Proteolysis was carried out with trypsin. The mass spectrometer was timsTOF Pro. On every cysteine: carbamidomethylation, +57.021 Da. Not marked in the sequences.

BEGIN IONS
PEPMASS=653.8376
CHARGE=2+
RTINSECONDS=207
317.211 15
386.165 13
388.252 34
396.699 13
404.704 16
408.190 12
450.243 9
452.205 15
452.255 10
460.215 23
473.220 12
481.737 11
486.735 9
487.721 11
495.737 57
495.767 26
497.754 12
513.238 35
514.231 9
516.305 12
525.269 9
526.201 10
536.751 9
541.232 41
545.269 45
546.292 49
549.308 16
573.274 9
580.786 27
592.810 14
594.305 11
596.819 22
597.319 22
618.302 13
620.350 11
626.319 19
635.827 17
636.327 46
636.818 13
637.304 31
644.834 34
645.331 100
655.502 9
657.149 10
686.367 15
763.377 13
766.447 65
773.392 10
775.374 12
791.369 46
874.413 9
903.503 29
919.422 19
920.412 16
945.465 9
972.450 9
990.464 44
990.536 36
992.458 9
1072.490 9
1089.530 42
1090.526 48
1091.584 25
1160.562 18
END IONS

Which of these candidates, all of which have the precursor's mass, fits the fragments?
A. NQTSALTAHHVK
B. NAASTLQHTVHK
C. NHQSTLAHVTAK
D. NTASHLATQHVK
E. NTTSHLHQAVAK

E, that is, NTTSHLHQAVAK. b and y ions matched in the spectrum: 3 for A, 3 for B, 5 for C, 5 for D and 19 for E.

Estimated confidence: 99%
Fragment matches: 317.21: y3+ +VAK | 388.25: y4+ +A | 516.31: y5+ +Q | 766.45: y7+ +LH | 903.50: y8+ +H | 452.26: y8++ | 990.54: y9+ +S | 495.77: y9++ | 1091.58: y10+ +T | 546.29: y10++ | 596.82: y11++ +T | 541.23: b5+ | 791.37: b7+ +LH | 919.42: b8+ +Q | 460.22: b8++ | 990.46: b9+ +A | 495.74: b9++ | 1089.53: b10+ +V | 545.27: b10++ | 1160.56: b11+ +A | 580.79: b11++ | 386.17: b4-H2O+ | 972.45: b9-H2O+ | 486.74: b9-H2O++ | 1072.49: b10-NH3+ | 536.75: b10-NH3++ | 513.24: a5+ | 763.38: a7+ | 644.83: precursor-H2O++ | 645.33: precursor-NH3++ | 450.24: internal LHQA | 597.32: y11++ isotope | 1090.53: b10+ isotope